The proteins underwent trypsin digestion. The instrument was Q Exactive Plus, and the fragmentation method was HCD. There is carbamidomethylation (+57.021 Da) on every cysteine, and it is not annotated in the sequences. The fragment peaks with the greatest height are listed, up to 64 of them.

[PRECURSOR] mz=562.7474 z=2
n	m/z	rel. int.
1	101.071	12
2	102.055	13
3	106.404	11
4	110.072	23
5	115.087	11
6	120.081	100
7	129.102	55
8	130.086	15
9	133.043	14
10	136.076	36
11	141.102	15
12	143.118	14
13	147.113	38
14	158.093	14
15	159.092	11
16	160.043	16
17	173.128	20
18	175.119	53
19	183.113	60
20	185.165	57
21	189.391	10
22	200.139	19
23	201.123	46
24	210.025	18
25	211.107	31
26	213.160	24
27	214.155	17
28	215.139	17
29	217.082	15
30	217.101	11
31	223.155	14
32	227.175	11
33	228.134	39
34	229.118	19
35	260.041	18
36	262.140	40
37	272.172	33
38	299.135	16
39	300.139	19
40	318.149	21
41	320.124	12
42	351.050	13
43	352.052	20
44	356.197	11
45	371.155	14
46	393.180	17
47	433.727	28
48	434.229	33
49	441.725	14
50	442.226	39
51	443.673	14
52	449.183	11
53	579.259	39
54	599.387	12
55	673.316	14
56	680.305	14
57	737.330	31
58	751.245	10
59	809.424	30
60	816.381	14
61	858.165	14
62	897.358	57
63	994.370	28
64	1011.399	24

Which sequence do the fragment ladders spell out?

With m/z 562.7474 and charge 2+, the precursor has a neutral mass of 1123.480 Da.

y series | from C-terminus | start H2O + H+ (19.018):
y1 147.113: +128.095 = K
y2 262.140: +115.027 = D
y3 393.180: +131.040 = M
y4 579.259: +186.079 = W
y5 680.305: +101.046 = T
y6 737.330: +57.025 = G
y7 897.358: +160.028 = C(+57.02)
y8 1011.399: +114.041 = N
Whole peptide (MH+) minus the last y ion: 113.09 = L/I

The peptide assignment is LNCGTWMDK, for which the calculated mass is 1123.479 Da. The mass differences alone cannot distinguish L from I.

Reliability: very strong
Annotated peaks:
897.36  y7
129.10  y1-H2O
262.14  y2
579.26  y4
228.13  b2
147.11  y1
737.33  y6
211.11  b2-NH3
994.37  y8-NH3
1011.40  y8
200.14  a2
393.18  y3
130.09  y1-NH3
133.04  imm C(cam)
680.31  y5
159.09  imm W
449.18  y7 2+